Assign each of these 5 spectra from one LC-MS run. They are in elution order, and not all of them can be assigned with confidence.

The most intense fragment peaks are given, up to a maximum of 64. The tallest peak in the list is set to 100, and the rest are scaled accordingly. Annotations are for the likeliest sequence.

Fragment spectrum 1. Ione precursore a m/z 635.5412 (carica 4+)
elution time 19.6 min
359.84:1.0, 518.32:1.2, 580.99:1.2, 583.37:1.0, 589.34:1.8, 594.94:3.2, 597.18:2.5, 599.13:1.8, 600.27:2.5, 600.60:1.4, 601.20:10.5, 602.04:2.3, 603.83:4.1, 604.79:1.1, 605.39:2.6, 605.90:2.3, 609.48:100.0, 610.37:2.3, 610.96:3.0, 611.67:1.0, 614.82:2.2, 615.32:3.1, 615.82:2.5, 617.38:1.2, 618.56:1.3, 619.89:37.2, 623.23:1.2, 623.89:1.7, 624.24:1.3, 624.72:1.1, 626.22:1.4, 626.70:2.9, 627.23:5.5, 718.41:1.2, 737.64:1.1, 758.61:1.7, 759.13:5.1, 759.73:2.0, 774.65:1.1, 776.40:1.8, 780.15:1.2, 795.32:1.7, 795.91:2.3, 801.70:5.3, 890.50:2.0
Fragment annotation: none
Call: HQGVMVGM(+15.99)GQKDCYVGDEAQSKR
Confidence: speculative, 20%
Lower-ranked matches: HQGVM(+15.99)VGMGQKDCYVGDEAQSKR (speculative, 20%)
The site of the modification is ambiguous.

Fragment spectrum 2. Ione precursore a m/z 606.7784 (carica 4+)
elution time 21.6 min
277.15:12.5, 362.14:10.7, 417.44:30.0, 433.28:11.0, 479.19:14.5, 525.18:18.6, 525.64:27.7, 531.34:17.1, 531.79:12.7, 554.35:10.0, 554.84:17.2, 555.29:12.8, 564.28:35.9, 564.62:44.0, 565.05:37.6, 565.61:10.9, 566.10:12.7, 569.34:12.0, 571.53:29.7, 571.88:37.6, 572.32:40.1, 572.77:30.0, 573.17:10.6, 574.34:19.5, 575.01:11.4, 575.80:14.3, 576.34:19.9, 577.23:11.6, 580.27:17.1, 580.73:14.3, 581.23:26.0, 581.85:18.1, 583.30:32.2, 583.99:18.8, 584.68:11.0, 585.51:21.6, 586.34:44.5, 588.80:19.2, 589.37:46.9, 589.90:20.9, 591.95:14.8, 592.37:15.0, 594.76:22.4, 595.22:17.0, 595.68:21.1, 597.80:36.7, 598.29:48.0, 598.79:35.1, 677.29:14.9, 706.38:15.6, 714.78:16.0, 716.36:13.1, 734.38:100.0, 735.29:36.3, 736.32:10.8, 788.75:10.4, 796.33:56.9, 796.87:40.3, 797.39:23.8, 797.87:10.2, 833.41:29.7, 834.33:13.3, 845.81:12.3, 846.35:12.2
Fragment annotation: none
Call: no reliable match

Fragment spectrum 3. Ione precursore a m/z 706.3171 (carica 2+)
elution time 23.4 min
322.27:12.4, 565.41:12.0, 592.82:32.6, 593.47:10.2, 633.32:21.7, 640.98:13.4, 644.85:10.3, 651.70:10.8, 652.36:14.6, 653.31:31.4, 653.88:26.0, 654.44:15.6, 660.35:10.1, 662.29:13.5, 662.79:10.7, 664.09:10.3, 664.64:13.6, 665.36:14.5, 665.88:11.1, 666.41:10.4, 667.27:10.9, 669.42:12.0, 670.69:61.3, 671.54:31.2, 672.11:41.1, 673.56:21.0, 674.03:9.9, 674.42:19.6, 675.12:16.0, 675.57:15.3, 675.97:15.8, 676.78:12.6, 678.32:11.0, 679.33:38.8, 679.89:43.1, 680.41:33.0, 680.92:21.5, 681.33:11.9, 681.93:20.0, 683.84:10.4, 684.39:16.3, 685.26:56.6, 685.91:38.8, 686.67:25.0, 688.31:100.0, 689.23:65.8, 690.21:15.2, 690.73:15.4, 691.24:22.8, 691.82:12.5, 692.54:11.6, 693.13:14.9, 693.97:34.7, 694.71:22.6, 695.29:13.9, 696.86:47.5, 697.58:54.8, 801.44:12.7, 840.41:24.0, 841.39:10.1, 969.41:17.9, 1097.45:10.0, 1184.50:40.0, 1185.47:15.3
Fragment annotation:
mz,ion
322.27,y2
565.41,y4
592.82,y9(2+)
695.29,y5-17
697.58,precursor-18(2+)
840.41,y6
841.39,y6 13C
969.41,y7
1097.45,y8
1184.50,y9
1185.47,y9 13C
Call: (+57.02)-GISQEQM(+15.99)NEFR
Confidence: speculative, 30%
Lower-ranked matches: none in contention

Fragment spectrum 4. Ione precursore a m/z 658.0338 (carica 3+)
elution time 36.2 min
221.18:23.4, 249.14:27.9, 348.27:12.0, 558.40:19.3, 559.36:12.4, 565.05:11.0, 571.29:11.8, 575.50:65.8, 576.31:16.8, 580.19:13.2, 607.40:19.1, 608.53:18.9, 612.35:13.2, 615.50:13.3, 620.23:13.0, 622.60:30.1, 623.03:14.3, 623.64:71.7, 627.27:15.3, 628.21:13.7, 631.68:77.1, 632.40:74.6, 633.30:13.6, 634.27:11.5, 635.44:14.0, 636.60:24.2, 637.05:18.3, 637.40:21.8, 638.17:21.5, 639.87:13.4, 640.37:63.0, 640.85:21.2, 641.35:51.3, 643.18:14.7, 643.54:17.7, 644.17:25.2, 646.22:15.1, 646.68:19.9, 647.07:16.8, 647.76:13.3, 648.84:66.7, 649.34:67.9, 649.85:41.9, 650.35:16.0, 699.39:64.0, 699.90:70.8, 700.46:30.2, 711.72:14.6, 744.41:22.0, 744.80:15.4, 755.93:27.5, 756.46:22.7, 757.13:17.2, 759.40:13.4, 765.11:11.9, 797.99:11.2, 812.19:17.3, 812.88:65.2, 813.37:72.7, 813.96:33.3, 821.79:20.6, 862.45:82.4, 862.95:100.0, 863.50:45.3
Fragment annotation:
mz,ion
221.18,a2
249.14,b2
348.27,b3
558.40,b5-17
565.05,y10(2+)
575.50,b5
576.31,b5 13C
631.68,y5
649.34,y12(2+)
699.39,y13(2+)
744.41,y6
813.37,y15(2+)
862.95,y16(2+)
Call: TFVNITPAEVGVLVGKD(+57.02)R
Confidence: tentative, 40%
Lower-ranked matches: TFVNITPAEVGVLVGK(+57.02)DR (speculative, 20%); TFVNITPAE(+57.02)VGVLVGKDR (speculative, 5%)
The site of the modification is ambiguous.

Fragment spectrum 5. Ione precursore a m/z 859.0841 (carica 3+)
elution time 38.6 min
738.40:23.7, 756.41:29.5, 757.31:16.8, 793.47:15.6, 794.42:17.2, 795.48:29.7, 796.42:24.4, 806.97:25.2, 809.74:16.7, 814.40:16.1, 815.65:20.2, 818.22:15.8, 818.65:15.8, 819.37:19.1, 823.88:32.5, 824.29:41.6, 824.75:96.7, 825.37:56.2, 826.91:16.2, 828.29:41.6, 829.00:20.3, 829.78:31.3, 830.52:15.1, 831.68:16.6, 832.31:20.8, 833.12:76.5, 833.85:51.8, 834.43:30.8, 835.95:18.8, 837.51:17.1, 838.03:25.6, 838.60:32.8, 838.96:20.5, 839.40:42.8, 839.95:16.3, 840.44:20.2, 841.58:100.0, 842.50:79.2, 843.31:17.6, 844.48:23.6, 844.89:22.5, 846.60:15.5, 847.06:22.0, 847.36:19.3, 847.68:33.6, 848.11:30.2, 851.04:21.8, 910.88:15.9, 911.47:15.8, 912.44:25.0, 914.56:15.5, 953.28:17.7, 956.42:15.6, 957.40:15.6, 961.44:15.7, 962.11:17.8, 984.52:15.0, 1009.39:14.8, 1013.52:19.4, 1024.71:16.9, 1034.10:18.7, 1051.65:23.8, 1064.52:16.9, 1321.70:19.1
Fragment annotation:
mz,ion
738.40,b13(2+) or y6-18
756.41,y6
757.31,y6 13C
832.31,b15(2+)
912.44,y8
1013.52,y9
Call: (+57.02)-IKWGDAGAEYVVESTGVFTTMEK
Confidence: speculative, 25%
Lower-ranked matches: IKWGDAGAEYVVE(+57.02)STGVFTTMEK (speculative, 5%)
The site of the modification is ambiguous.

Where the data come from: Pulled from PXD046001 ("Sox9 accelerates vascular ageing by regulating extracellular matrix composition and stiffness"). Sample from Homo sapiens. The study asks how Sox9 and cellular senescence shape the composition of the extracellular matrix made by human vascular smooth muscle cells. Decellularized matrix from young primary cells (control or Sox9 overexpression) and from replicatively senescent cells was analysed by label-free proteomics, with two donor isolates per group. Sample details: strain: primary aortic vascular smooth muscle cells; material: decellularized extracellular matrix; genotype: control; cell state: replicatively senescent (late passage). Proteolytic enzyme: trypsin. Recorded on Orbitrap Fusion Lumos. Fragment tolerance: 0.5 m/z.